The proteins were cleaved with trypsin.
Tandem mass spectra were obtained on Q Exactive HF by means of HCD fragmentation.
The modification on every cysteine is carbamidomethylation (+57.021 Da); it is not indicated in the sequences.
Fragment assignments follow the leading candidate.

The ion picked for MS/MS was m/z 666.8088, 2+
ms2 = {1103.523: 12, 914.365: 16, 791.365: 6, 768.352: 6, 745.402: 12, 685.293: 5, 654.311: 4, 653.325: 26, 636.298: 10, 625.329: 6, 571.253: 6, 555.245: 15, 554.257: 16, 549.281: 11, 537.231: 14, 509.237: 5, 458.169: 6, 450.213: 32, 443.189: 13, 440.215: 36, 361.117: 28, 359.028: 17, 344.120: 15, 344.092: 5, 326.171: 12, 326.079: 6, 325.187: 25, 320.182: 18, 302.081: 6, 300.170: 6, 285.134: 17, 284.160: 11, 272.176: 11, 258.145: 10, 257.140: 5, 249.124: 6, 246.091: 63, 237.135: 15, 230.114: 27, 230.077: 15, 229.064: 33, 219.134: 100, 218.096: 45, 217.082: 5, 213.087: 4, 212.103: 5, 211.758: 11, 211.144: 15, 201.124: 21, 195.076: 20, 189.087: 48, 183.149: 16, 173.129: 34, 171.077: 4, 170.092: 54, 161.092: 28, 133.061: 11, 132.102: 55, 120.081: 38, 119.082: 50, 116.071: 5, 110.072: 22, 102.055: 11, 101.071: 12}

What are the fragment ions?
132.102 y1 | 219.134 y2 | 320.182 y3 | 246.091 b2 | 361.117 b3 | 458.169 b4 | 571.253 b5 | 685.293 b6 | 914.365 b8 | 201.124 y2-H2O | 229.064 b2-NH3 | 344.092 b3-NH3 | 218.096 a2 | 325.187 internal PLN | 326.171 internal DPL | 344.120 internal NDN | 440.215 internal DPLN | 443.189 internal NDNV | 554.257 internal PLNDN | 653.325 internal PLNDNV

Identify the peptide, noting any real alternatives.
NMDPLNDNVTSL
Assignment confidence: 99%